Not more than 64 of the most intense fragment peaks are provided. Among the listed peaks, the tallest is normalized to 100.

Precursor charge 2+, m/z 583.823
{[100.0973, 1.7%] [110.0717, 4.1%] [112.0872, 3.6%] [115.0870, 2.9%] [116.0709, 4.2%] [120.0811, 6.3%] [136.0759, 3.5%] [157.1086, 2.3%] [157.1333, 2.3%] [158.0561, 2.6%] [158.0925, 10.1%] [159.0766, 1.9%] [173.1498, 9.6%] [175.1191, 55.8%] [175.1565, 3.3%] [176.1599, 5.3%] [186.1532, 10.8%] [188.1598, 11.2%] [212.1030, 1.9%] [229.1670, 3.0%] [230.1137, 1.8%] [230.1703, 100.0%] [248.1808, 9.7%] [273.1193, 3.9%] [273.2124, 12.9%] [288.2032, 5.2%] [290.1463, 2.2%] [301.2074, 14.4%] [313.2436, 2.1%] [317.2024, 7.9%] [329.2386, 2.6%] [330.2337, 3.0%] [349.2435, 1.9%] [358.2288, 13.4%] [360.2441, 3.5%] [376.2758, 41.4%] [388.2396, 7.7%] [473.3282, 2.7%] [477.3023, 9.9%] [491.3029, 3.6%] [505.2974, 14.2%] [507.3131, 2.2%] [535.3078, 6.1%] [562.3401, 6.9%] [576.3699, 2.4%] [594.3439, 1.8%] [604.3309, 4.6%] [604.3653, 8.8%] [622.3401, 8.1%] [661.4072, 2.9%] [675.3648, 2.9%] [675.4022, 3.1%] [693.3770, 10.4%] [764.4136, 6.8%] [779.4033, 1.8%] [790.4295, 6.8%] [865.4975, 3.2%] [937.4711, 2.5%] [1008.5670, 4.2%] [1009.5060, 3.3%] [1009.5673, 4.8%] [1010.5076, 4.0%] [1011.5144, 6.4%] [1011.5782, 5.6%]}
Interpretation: (tmt)-SAFSAAIDR (99%)
Formula: C48[13C]4H84N13[15N]O16
Cleavages seen: 8 of 8
From protein: Uncharacterized protein (EHUX00137_LOCUS20594, A0A7S3WF91)
Order not fixed by the main ion series: none
Annotated peaks:
{[100.0973, 1.7%][?] [110.0717, 4.1%][?] [112.0872, 3.6%][R-NH3 immonium] [115.0870, 2.9%][?] [116.0709, 4.2%][?] [120.0811, 6.3%][F immonium] [136.0759, 3.5%][?] [157.1086, 2.3%][y1-H2O] [157.1333, 2.3%][?] [158.0561, 2.6%][?] [158.0925, 10.1%][y1-NH3] [159.0766, 1.9%][?] [173.1498, 9.6%][?] [175.1191, 55.8%][y1] [175.1565, 3.3%][?] [176.1599, 5.3%][?] [186.1532, 10.8%][?] [188.1598, 11.2%][?] [212.1030, 1.9%][int. SAA-H2O] [229.1670, 3.0%][?] [230.1137, 1.8%][int. SAA] [230.1703, 100.0%][tag ion] [248.1808, 9.7%][?] [273.1193, 3.9%][y2-NH3] [273.2124, 12.9%][?] [288.2032, 5.2%][?] [290.1463, 2.2%][y2] [301.2074, 14.4%][?] [313.2436, 2.1%][?] [317.2024, 7.9%][b1] [329.2386, 2.6%][?] [330.2337, 3.0%][?] [349.2435, 1.9%][?] [358.2288, 13.4%][?] [360.2441, 3.5%][a2] [376.2758, 41.4%][?] [388.2396, 7.7%][b2] [473.3282, 2.7%][?] [477.3023, 9.9%][?] [491.3029, 3.6%][?] [505.2974, 14.2%][?] [507.3131, 2.2%][a3] [535.3078, 6.1%][b3] [562.3401, 6.9%][?] [576.3699, 2.4%][?] [594.3439, 1.8%][a4] [604.3309, 4.6%][b4-H2O] [604.3653, 8.8%][?] [622.3401, 8.1%][b4] [661.4072, 2.9%][?] [675.3648, 2.9%][b5-H2O] [675.4022, 3.1%][?] [693.3770, 10.4%][b5] [764.4136, 6.8%][b6] [779.4033, 1.8%][y7] [790.4295, 6.8%][?] [865.4975, 3.2%][?] [937.4711, 2.5%][?] [1008.5670, 4.2%][?] [1009.5060, 3.3%][?] [1009.5673, 4.8%][?] [1010.5076, 4.0%][?] [1011.5144, 6.4%][?] [1011.5782, 5.6%][?]}

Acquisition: This sample is of Emiliania huxleyi origin. Digest: trypsin. Recorded with HCD fragmentation (instrument: Q Exactive HF).